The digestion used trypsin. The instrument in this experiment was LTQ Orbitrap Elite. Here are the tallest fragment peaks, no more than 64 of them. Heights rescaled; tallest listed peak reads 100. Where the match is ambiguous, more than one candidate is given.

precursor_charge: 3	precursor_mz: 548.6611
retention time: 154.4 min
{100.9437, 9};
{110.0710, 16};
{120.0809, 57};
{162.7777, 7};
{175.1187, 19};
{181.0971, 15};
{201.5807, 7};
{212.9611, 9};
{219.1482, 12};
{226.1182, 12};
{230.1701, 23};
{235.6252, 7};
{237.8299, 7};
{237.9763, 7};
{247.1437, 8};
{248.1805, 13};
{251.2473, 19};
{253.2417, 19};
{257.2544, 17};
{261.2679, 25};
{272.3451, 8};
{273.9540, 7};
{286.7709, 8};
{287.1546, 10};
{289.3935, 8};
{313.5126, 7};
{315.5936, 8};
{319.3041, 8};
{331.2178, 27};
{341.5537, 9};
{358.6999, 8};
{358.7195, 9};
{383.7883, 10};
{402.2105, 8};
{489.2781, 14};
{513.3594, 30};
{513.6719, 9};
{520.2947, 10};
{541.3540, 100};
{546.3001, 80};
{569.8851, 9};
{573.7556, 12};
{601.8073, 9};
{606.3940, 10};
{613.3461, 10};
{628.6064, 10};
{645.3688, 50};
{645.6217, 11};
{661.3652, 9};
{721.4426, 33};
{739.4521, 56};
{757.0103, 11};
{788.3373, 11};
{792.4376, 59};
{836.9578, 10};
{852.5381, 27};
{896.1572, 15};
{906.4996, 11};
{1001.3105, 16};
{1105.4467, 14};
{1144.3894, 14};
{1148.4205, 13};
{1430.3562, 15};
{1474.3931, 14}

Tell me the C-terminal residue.
Arginine, written R.

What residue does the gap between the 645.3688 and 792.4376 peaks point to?
Difference 147.0688, in line with phenylalanine (F) (residue mass 147.0684).

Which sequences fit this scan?
(+229.16)-TPIPTIFVGSVQR, 0.99

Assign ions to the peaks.
* 120.0809 = Imm-F
* 175.1187 = y(1)
* 219.1482 = internal FV-CO
* 230.1701 = intact tag
* 247.1437 = internal FV
* 331.2178 = b(1)
* 489.2781 = y(4)
* 513.3594 = a(3)
* 541.3540 = b(3)
* 546.3001 = y(5)
* 645.3688 = y(6)
* 721.4426 = b(5)-H2O
* 739.4521 = b(5)
* 792.4376 = y(7)
* 852.5381 = b(6)

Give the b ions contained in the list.
b1, b3, b5 and b6.

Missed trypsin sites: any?
There are none.